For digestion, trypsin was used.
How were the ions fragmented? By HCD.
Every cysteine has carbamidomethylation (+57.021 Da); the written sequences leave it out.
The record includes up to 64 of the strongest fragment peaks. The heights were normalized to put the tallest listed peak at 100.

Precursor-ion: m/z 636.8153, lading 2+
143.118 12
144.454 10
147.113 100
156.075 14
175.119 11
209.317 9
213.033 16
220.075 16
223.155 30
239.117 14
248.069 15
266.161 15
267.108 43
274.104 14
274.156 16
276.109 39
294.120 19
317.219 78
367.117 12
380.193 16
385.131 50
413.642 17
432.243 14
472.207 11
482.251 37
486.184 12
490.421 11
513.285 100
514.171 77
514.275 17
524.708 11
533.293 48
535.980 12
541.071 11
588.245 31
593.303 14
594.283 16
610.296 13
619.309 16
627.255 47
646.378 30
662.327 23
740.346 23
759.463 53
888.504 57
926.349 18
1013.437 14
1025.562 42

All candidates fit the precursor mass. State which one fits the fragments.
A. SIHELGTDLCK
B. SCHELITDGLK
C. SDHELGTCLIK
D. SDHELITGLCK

Choose B, SCHELITDGLK.

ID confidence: near certain, 99%
Peak identities:
y1: 147.113
a2: 220.075
b2: 248.069
int(HE): 267.108
int(TDG): 274.104
y3: 317.219
b3-H2O: 367.117
int(HEL): 380.193
b3: 385.131
y4: 432.243
y9²⁺: 513.285
b4: 514.171
y5: 533.293
y10²⁺: 593.303
b5: 627.255
y6: 646.378
b6: 740.346
y7: 759.463
y8: 888.504
b9: 1013.437
y9: 1025.562